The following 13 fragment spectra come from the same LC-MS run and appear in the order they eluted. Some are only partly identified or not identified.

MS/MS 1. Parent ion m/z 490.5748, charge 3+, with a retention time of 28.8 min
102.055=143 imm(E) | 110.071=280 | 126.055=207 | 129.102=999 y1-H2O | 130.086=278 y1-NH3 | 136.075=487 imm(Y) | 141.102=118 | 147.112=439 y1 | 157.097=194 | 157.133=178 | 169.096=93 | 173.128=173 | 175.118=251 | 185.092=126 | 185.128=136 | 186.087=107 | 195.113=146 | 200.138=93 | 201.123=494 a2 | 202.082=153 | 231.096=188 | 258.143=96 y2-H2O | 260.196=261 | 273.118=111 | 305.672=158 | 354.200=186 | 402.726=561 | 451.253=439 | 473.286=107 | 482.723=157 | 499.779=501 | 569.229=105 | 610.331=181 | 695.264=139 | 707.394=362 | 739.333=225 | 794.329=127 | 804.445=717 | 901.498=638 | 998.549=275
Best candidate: DLKSDSAK(+57.02)EYEK
ID confidence: very weak, 20%
Other possibilities: DLK(+57.02)SDSAKEYEK (very weak, 15%); other (moderate, 65%)
Too few site-determining ions to place the modification firmly.

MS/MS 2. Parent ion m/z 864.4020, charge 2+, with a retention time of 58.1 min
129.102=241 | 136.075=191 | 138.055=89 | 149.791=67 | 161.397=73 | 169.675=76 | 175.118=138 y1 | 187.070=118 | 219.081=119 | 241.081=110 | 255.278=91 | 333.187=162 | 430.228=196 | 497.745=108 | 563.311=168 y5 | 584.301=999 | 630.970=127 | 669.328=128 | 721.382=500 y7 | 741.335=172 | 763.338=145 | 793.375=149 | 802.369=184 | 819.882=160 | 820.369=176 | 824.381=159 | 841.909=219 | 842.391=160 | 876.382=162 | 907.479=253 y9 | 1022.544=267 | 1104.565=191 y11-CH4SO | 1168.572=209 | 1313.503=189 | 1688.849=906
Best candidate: SSTDPAM(+15.99)NSVASSLSTR via the M+1 peak
ID confidence: strong, 90%
Matched intensity: 17%
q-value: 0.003
From protein: von Willebrand factor A domain-containing protein 8 (MEDL_28533, A0A8S3S2G1)
Order not shown by the fragments: S1-N8, S9-V10, A11-S12, S13-T16

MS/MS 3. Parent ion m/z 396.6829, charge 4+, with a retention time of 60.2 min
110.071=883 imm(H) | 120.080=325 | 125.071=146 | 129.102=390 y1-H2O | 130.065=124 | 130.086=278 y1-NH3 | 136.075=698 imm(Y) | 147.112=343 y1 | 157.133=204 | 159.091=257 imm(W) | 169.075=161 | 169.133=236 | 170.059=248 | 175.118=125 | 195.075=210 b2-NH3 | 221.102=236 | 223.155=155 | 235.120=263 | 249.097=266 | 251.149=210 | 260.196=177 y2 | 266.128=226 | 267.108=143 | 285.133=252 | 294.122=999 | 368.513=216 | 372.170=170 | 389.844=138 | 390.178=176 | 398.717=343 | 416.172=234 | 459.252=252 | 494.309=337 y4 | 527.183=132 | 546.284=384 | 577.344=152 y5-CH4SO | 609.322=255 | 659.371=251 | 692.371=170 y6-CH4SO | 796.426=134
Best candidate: NPWEHYDM(+15.99)PHLK via the M+1 peak
ID confidence: weak, 50%
Other possibilities: other (weak, 50%)

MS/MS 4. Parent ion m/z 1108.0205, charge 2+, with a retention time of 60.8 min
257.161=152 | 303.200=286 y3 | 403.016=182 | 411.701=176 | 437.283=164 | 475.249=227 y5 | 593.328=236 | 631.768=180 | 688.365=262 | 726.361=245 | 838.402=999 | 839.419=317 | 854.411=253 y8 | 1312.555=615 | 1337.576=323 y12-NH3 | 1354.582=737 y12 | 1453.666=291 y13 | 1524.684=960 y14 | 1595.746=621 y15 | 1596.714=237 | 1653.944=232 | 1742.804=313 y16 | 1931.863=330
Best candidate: GAGVSTFAAVNEQENQHGN(+0.98)GVK
ID confidence: strong, 85%
Other possibilities: other (very weak, 15%)
Precursor mass error: -1.7 ppm
Matched intensity: 48%
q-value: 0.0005
From protein: Uncharacterized protein (MEDL_52013, A0A8S3U1C7)
Order not shown by the fragments: G1-T6, N11-E14, N15-H17, G18-N19, G20-K22

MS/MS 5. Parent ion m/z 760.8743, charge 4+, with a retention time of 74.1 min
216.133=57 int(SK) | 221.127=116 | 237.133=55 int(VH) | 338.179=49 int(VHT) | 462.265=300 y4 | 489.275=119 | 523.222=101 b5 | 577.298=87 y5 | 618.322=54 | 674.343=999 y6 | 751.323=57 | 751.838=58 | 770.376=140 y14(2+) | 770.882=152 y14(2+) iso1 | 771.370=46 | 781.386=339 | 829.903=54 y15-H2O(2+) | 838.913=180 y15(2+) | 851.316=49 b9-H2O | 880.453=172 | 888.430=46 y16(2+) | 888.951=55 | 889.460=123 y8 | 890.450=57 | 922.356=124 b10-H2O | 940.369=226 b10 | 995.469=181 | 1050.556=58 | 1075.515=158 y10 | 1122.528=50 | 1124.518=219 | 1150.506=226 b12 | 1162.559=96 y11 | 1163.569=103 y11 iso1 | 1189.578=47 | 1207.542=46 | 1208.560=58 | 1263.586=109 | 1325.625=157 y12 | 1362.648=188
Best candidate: AANEHGDSSAPLNVHTIYSGESKPDSSLR via the M+1 peak
ID confidence: strong, 85%
Other possibilities: AANEHGDSSAPLN(+0.98)VHTIYSGESKPDSSLR (very weak, 5%)
The extra dalton could be deamidation or an isotope peak.
Matched intensity: 63%
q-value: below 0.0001
From protein: NRCAM (MEDL_67310, A0A8S3VFB3)
Order not shown by the fragments: A1-H5, G6-A10, P11-L12, T16-I17, G20-E21, S22-K23, S26-R29

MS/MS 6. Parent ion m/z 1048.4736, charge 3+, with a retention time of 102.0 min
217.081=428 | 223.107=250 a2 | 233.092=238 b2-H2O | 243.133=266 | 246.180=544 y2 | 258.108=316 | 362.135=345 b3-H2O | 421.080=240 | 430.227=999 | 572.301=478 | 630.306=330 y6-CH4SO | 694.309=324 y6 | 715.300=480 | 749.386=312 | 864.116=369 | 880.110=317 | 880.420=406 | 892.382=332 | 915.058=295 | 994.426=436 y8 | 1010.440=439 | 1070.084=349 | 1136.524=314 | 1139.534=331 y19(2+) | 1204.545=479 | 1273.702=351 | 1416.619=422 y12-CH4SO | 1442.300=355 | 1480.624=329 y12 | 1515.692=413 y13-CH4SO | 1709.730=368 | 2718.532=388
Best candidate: YSEENLEIEQAKEVLEEDHYGM(+15.99)EDVK via the M+1 peak
ID confidence: weak, 55%
Other possibilities: other (weak, 45%)

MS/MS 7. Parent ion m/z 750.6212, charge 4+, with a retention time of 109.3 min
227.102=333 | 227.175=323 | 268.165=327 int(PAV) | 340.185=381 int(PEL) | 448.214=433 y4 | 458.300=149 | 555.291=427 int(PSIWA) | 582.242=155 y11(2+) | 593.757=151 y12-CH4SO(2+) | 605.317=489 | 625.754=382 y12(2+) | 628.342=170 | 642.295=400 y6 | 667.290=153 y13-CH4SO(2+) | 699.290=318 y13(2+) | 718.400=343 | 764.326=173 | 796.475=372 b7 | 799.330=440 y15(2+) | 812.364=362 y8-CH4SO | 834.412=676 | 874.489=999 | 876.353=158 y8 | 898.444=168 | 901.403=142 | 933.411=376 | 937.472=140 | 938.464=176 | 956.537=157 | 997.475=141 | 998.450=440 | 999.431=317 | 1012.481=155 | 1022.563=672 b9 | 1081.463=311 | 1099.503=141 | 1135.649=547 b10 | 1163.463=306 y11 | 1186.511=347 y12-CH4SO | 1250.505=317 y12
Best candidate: IKPSIWAPELPAVAEFSTGESM(+15.99)GHSADR
ID confidence: strong, 90%
Precursor mass error: +2.1 ppm
Matched intensity: 51%
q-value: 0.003
From protein: acetyl-CoA C-acyltransferase (MEDL_21777, A0A8S3RL88)
Order not shown by the fragments: I1-A7, P8-E9, P11-V13, A14-E15, T18-E20, S21-M22, G23-H24, S25-R28

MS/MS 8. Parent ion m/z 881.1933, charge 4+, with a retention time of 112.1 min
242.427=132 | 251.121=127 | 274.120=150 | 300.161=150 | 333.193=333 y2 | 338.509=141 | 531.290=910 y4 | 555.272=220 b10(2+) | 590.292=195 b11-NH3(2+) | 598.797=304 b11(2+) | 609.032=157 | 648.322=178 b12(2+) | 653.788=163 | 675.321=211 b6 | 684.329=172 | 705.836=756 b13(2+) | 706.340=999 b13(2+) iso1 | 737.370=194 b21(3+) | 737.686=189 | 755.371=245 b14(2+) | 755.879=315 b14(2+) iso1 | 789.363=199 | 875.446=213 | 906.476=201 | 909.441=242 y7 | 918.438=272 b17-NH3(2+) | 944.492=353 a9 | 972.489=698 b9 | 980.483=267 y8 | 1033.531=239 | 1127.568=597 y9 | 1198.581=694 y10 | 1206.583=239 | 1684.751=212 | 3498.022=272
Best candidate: ADFANRPSIHSVDVLTEGGKDIAFANYTPTWK via the M+1 peak
ID confidence: strong, 90%
Matched intensity: 73%
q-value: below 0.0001
From protein: Steroid 21-hydroxylase (MEDL_43517, A0A8S3THV2)
Order not shown by the fragments: A1-R6, P7-I9, L15-D21, N26-T28, P29-T30, W31-K32

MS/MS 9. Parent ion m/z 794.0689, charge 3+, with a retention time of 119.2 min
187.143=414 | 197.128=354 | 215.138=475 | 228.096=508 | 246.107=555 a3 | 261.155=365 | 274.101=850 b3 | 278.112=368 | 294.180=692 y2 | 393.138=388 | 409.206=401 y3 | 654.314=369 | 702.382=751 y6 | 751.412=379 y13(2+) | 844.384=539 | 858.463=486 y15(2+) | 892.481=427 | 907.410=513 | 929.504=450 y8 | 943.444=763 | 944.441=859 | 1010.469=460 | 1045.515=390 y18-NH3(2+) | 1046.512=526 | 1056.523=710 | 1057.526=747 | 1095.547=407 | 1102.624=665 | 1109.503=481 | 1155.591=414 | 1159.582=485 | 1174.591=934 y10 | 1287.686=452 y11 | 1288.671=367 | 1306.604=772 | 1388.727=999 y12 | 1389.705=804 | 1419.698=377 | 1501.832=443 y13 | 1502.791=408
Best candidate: SGELN(+0.98)YDVITINMARPPVDFK
ID confidence: weak, 50%
Other possibilities: SGELNYDVITINMARPPVDFK via the M+1 peak (weak, 40%)
From protein: CLIC2 (MEDL_40750, A0A8S3T1F6)

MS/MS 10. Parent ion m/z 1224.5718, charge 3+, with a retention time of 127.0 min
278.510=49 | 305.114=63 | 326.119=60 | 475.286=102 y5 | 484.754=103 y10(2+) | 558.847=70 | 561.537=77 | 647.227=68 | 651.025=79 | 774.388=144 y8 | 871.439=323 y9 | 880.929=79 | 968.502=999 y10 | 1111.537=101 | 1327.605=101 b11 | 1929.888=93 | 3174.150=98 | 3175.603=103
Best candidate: FKFETPYGDELPANGFDPGEDTFQPPPSDGSALK via the M+1 peak
ID confidence: weak, 50%
Other possibilities: FKFETPYGDELPAN(+0.98)GFDPGEDTFQPPPSDGSALK (very weak, 10%); other (weak, 40%)
The extra dalton could be deamidation or an isotope peak.

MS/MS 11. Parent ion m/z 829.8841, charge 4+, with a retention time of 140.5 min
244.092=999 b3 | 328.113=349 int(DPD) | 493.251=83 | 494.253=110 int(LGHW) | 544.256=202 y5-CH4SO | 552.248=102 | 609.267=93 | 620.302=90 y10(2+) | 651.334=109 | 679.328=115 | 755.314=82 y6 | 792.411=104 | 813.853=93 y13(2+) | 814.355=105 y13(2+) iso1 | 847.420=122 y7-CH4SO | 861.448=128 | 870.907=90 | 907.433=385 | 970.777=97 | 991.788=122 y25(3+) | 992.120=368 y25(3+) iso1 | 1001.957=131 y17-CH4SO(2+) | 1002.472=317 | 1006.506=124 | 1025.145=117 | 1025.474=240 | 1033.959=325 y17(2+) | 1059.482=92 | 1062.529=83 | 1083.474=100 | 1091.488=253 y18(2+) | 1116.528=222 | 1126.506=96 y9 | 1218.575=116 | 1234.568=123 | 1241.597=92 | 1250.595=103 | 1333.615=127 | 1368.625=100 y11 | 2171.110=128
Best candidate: N(+0.98)GAVGQLGHWIDPDDLEEELNTRFPGC(+57.02)M(+15.99)K via the M+1 peak
ID confidence: strong, 90%
Matched intensity: 52%
From protein: phosphoenolpyruvate carboxykinase (GTP) (MEDL_62346, A0A8S3VAP4)
Order not shown by the fragments: N1-A3, G5-I11, P13-L16, N21-R23, F24-K29

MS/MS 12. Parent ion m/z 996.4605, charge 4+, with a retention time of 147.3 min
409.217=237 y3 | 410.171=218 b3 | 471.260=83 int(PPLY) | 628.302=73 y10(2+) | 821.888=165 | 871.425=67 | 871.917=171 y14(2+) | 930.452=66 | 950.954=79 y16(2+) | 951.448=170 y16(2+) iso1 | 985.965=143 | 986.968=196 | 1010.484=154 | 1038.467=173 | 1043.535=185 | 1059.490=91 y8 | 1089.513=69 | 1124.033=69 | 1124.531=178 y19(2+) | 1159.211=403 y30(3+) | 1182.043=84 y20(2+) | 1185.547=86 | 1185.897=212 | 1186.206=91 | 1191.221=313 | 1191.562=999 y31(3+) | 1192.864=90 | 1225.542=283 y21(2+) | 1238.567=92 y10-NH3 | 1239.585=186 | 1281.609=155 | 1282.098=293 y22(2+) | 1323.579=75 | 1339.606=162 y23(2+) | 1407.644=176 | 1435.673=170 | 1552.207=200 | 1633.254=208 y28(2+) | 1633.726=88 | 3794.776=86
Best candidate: YVM(+15.99)PPLYSSLHDISDEFASAVC(+57.02)N(+0.98)LPVTYDRDAYR via the M+1 peak
ID confidence: strong, 90%
Matched intensity: 54%
From protein: Uncharacterized protein (MEDL_18151, A0A8S3R3D8)
Order not shown by the fragments: Y1-M3, P5-L6, Y7-H11, E16-A18, S19-A20, V21-L24, P25-V26, T27-D31, A32-R34

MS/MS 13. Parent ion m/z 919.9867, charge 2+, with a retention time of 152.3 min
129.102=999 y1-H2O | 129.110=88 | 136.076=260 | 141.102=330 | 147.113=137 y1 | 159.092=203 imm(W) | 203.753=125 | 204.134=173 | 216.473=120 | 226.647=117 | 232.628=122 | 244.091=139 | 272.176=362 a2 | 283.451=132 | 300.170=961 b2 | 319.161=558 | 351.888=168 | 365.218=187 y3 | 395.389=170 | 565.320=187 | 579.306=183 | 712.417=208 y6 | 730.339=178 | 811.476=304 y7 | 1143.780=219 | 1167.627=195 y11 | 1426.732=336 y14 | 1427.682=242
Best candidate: IWISN(+0.98)GGIADVFTVFAK
ID confidence: moderate, 75%
Other possibilities: other (very weak, 25%)

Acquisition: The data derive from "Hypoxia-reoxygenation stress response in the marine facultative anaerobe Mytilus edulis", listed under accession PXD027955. Organism of origin: Mytilus edulis. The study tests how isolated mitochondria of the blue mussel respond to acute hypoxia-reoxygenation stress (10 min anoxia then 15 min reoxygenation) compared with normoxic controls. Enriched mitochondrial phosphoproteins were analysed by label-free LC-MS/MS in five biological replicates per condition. Conditions of this sample: material: digestive gland mitochondria; extract: phosphoprotein enrichment; treatment: hypoxia-reoxygenation (10 min anoxia, 15 min reoxygenation). The protease used was trypsin. Instrument used: Q Exactive.